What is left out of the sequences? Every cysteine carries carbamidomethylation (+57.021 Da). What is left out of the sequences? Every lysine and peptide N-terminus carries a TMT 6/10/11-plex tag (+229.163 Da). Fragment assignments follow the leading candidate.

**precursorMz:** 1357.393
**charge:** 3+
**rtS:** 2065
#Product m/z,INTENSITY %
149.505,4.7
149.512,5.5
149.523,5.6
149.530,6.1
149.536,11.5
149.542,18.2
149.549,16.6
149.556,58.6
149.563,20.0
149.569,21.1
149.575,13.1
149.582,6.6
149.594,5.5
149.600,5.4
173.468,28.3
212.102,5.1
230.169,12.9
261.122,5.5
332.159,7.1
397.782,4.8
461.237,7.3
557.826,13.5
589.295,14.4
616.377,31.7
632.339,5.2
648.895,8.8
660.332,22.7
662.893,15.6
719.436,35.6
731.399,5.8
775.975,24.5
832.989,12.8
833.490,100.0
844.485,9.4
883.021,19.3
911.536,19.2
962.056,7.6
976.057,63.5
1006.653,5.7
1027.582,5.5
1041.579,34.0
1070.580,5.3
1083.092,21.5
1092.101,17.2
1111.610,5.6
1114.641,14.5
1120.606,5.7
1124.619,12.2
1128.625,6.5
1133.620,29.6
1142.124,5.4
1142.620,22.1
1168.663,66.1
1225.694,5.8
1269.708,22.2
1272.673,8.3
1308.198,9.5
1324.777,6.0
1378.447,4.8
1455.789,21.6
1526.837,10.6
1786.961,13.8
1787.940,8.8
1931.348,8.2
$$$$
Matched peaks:
y5+ 616.377
y6+ 731.399
y7+ 844.485
y10+ 1168.663
y11+ 1269.708
y12+ 1455.789
y13+ 1526.837
y15+ 1786.961
b2+ 461.237
b3+ 589.295
b4+ 660.332
b6+ 1114.641
b6++ 557.826
b8+ 1324.777
b8++ 662.893
b9++ 719.436
b10++ 775.975
b11++ 833.490
b12++ 883.021
b13++ 911.536
b14++ 976.057
b15++ 1041.579
b16++ 1092.101
b17++ 1142.620
b19++ 1272.673
b20++ 1308.198
b16-H2O++ 1083.092
b17-H2O++ 1133.620
a4+ 632.339
internal PN 212.102
internal PY 261.122
internal PYA 332.159
cleaved tag 230.169
First choice: ACQAPKPILLDVGEMTTPYAWTPNIIDVQTLR, 99%
Molecular formula: C178[13C]8H299N43[15N]2O52S2; Calculated monoisotopic mass: 4069.1786 Da; Bond coverage: 21 of 31; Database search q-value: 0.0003; Protein: Neutral ceramidase (CTHT_0041230, G0SA72); Residues: 469-500; Measured neutral mass: 4069.157 Da; Stretches of unproven order: A1-C2, P5-K6, P7-I8, P18-Y19, P23-I25, V28-R32

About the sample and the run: The sample was sourced from Thermochaetoides thermophila. Conditions of this sample: strain: CGMCC 3.17990; material: mycelium; medium: CCM medium; time: 3 days growth; temperature: 30, 50 and 55 °C mixed in one TMT set; fraction: 18. The digesting enzyme was trypsin. Tandem mass spectra were obtained on Q Exactive Plus by means of HCD fragmentation.